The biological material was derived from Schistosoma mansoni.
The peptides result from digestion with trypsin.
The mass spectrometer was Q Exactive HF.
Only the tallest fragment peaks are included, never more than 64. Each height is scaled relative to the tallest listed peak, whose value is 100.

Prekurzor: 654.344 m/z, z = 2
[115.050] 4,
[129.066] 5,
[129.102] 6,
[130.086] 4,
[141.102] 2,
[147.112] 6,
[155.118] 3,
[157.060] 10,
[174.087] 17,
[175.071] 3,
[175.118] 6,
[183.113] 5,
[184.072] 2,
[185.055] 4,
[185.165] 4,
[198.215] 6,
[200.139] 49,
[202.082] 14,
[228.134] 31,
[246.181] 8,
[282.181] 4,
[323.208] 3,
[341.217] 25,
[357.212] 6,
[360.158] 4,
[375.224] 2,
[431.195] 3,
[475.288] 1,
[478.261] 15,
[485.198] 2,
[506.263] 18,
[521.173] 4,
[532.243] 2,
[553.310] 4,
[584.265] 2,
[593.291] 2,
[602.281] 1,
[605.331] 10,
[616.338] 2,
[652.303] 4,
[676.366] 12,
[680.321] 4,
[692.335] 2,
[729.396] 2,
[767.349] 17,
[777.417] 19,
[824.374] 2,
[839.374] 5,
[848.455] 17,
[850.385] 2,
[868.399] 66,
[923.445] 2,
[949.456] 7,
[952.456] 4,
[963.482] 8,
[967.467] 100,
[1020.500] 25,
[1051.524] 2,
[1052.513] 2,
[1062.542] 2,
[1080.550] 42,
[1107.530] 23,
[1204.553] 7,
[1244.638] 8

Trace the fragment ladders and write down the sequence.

With m/z 654.344 and charge 2+, the precursor has a neutral mass of 1306.673 Da.

In the y series, reading runs from the C-terminus and begins at water plus a proton (19.018):
y1 175.118: +156.100 = R
y? 478.261: +303.143 = a mass that would fit M(+15.99) + R
y? 593.291: +115.030 = D
y? 680.321: +87.030 = S
y? 767.349: +87.028 = S
y? 868.399: +101.050 = T
y? 967.467: +99.068 = V
y? 1080.550: +113.083 = L/I
The last y ion falls 227.13 short of MH+, which corresponds to a mass that would fit A + R, or L/I + N, or Q + V

b ions: N-terminus first, starting mass one proton (1.007):
b2 228.134: +227.127 = a mass that would fit A + R, or L/I + N, or Q + V
b3 341.217: +113.083 = L/I

Result: [227.127 Da]LVTSSD[303.143 Da]R, incomplete where a mass is shown. Each L may be isoleucine.

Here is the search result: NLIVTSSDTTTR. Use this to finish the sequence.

Gap 227.127 -> NL (227.127)
Gap 303.143 -> TTT (303.143)
The whole peptide comes to 1306.673 Da, against 1306.673 measured.

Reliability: confident
Marked peaks:
175.118	y1
478.261	y4
593.291	y5
680.321	y6
767.349	y7
868.399	y8
967.467	y9
1080.550	y10
228.134	b2
341.217	b3
850.385	y8-18
949.456	y9-18
1062.542	y10-18
323.208	b3-18
200.139	a2
157.060	int(SS-18)
175.071	int(SS)
Apparently also in the isolation window: NSSGDATAVMEVK, charge 2, m/z 654.81; its peaks: y1 147.112, b2 202.082, y2 246.181, y3 375.224, y4 506.263, y5 605.331, y6 676.366, y7 777.417, y8 848.455, y9 963.482, y10 1020.500, y11 1107.530